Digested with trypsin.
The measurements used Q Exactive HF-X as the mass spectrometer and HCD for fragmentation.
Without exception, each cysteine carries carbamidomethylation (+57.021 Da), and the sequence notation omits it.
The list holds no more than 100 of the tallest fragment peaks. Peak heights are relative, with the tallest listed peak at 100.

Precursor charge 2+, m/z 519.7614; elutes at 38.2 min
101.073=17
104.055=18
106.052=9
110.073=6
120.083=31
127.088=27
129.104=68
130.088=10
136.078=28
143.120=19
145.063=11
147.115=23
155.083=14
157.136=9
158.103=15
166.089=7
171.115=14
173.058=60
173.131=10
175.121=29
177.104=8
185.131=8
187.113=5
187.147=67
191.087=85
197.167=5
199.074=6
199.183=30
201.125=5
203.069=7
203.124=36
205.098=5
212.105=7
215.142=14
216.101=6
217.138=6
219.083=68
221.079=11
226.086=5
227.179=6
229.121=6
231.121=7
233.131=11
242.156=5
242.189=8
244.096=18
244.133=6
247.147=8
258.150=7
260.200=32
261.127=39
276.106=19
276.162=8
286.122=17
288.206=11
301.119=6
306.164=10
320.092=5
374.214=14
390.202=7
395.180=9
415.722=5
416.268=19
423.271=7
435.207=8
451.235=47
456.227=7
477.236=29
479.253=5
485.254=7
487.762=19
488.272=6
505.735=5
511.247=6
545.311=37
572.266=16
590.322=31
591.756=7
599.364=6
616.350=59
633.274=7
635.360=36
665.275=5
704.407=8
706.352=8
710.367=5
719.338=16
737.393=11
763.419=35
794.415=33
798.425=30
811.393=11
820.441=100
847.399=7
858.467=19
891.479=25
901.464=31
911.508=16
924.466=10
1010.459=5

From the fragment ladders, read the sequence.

Precursor record: m/z 519.7614 | charge 2+ | neutral mass 1037.508 Da.

y series, C-terminal end first, starting from the mass of water plus a proton (19.018):
y1 175.121: +156.103 = R
y2 288.206: +113.085 = L/I
y3 416.268: +128.062 = Q
y4 545.311: +129.043 = E
y5 616.350: +71.039 = A
y6 763.419: +147.069 = F
y7 820.441: +57.022 = G
y8 891.479: +71.038 = A
MH+ exceeds the last y ion by 147.04, corresponding to M(+15.99)

b ladder from the N-terminus, baseline proton = 1.007:
b2 219.083: +218.076 = possibly A + M(+15.99), or M + S (order not shown)
b3 276.106: +57.023 = G

The matching peptide is M(ox)AGFAEQLR; 1037.496 Da is its calculated mass. These steps cannot tell L from I.

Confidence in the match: 99%
Ion assignments:
101.073	immonium Q
104.055	immonium M
120.083	immonium F
155.083	b2-CH4SO
175.121	y1
191.087	a2
212.105	b3-CH4SO
219.083	b2
276.106	b3
288.206	y2
416.268	y3
487.762	precursor-CH4SO++
511.247	precursor-NH3++
545.311	y4
616.350	y5
763.419	y6
820.441	y7
891.479	y8
Probably mixed in: MVM(ox)GDYQFHEMR, 3+, precursor 520.56. Ions: b2 231.121, y2 306.164, y3 435.207, y4 572.266, y5 719.338, y6 847.399, y7 1010.459